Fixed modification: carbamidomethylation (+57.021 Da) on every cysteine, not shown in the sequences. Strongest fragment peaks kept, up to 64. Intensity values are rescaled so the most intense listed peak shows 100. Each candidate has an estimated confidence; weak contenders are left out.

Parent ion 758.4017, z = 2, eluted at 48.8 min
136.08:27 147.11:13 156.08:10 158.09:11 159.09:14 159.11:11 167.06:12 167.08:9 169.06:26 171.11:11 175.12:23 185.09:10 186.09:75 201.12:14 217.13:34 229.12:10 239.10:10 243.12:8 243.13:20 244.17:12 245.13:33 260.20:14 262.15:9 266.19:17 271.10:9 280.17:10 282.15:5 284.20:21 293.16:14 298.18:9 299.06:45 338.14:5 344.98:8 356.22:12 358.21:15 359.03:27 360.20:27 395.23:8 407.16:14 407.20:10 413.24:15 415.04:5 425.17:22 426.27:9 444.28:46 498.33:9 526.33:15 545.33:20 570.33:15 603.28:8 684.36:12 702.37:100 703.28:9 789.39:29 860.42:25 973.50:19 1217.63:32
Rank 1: GQLPFLASVQDQGR
Confidence: firm, 99%
Modifications: none
Formula: C66H106N20O21
Calculated mass: 1514.7841 Da
Mass error: +3.1 ppm
Matched intensity: 28%
Bond coverage: 8 of 13
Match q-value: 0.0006
Protein: Azurocidin (AZU1, A0A3Q2HZX9)
Residues: 36-49
Organism: Equus caballus
Order taken from the database: G1-Q2, P4-F5, S8-V9, Q10-D11, Q12-G13
Fragment matches: 175.12: y1; 360.20: y3; 603.28: y5; 789.39: y7; 860.42: y8; 973.50: y9; 1217.63: y11; 186.09: b2; 169.06: b2-NH3; 282.15: b3-NH3; 158.09: a2; 358.21: internal LPF

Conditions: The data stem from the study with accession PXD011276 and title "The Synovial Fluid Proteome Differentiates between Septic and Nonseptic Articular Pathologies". The sample was taken from Equus caballus. Enzyme: trypsin. MS used: Q Exactive.